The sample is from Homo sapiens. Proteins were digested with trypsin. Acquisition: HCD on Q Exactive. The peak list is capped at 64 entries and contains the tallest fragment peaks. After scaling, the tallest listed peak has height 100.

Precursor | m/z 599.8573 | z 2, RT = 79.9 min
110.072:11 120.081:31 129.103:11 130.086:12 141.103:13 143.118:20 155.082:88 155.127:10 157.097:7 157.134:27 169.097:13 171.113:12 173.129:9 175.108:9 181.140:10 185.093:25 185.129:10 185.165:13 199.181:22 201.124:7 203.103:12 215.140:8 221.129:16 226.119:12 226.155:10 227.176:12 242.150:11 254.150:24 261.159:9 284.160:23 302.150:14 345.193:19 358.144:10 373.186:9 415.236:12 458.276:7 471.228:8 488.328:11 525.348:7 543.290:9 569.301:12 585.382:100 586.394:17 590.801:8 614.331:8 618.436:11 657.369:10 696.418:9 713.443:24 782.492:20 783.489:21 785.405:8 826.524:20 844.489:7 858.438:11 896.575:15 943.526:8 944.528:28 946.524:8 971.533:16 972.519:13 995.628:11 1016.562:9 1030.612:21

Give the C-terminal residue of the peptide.
R = arginine.

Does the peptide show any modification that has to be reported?
Yes, the peptide has a heavy SILAC label on R11.

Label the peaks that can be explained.
* 181.140 = y1
* 488.328 = y4
* 585.382 = y5
* 713.443 = y6
* 826.524 = y7
* 1030.612 = y9
* 169.097 = b2
* 226.119 = b3
* 373.186 = b4
* 614.331 = b6
* 696.418 = y6-NH3
* 141.103 = a2
* 345.193 = a4
* 302.150 = int. PGF
* 415.236 = int. PGFL
* 543.290 = int. PGFLQ
* 120.081 = immonium F

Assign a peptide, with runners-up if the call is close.
- APGFLQPPPLR(+6) 99%

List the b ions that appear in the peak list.
b2, b3, b4 and b6.